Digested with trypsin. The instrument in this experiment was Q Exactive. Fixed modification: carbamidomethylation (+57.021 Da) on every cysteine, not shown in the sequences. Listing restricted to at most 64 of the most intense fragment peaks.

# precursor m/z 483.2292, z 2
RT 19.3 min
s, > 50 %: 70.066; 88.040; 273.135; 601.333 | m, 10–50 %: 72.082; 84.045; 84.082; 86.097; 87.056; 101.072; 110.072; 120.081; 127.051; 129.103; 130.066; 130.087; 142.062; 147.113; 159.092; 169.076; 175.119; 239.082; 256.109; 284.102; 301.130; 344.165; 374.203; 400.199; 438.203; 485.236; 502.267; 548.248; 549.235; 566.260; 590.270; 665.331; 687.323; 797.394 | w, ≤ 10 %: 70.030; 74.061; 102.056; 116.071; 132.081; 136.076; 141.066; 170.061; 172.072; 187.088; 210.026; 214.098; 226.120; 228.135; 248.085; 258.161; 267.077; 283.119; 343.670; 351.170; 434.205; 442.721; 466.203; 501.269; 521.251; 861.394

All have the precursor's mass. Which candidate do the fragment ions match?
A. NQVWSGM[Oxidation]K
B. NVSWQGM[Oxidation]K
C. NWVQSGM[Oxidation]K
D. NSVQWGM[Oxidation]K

Best fit: C

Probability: 99%
Peak assignments: [(147.11, "y1 +K"), (351.17, "y3 +GM[Oxidation]"), (438.20, "y4 +S"), (566.26, "y5 +Q"), (665.33, "y6 +V"), (301.13, "b2 +NW"), (400.20, "b3 +V"), (129.10, "y1-H2O"), (130.09, "y1-NH3"), (374.20, "y4-CH4SO"), (502.27, "y5-CH4SO"), (548.25, "y5-H2O"), (549.24, "y5-NH3"), (601.33, "y6-CH4SO"), (283.12, "b2-H2O"), (284.10, "b2-NH3"), (87.06, "a1"), (273.14, "a2"), (72.08, "immonium V"), (84.05, "immonium Q-NH3"), (84.08, "immonium K-NH3"), (101.07, "immonium Q"), (159.09, "immonium W")]